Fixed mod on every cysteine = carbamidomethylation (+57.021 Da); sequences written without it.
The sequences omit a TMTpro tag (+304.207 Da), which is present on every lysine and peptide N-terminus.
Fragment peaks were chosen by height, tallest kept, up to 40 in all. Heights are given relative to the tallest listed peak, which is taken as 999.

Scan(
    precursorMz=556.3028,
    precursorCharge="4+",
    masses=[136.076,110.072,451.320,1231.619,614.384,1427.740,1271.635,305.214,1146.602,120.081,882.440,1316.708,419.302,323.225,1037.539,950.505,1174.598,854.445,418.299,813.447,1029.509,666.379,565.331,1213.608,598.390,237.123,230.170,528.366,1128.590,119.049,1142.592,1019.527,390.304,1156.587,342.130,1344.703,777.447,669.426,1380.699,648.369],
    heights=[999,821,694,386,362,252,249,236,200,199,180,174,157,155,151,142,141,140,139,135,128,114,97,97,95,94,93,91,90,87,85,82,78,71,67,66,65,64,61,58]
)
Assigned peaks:
| m/z | ion |
|---|---|
| 451.320 | y1 |
| 614.384 | y2 |
| 777.447 | y3 |
| 565.331 | b2 |
| 666.379 | b3 |
| 813.447 | b4 |
| 950.505 | b5 |
| 1037.539 | b6 |
| 1174.598 | b7 |
| 1231.619 | b8 |
| 1344.703 | b9 |
| 648.369 | b3-H2O |
| 1019.527 | b6-H2O |
| 1156.587 | b7-H2O |
| 1213.608 | b8-H2O |
| 1427.740 | b10-H2O |
| 1146.602 | a7 |
| 1316.708 | a9 |
| 110.072 | imm(H) |
| 120.081 | imm(F) |
| 136.076 | imm(Y) |
| 305.214 | cleaved tag |
Top hit: PYTFHSHGITYYK
Certainty: 0.99
Mods: only the fixed ones
Elemental formula: C94[13C]14H154N20[15N]4O26
Theoretical neutral mass: 2221.1817 Da
Mass error: +0.2 ppm
Share of listed intensity explained: 73%
Protein: Ceruloplasmin (CP, P00450)
Location: 116-128
Species: Homo sapiens
Observed mass: 2221.182 Da

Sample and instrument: In terms of species, the sample is from Homo sapiens. Enzyme: trypsin. Data acquired on Q Exactive HF-X. Multiply charged fragments may be listed at their singly charged m/z, since the data were charge-deconvoluted.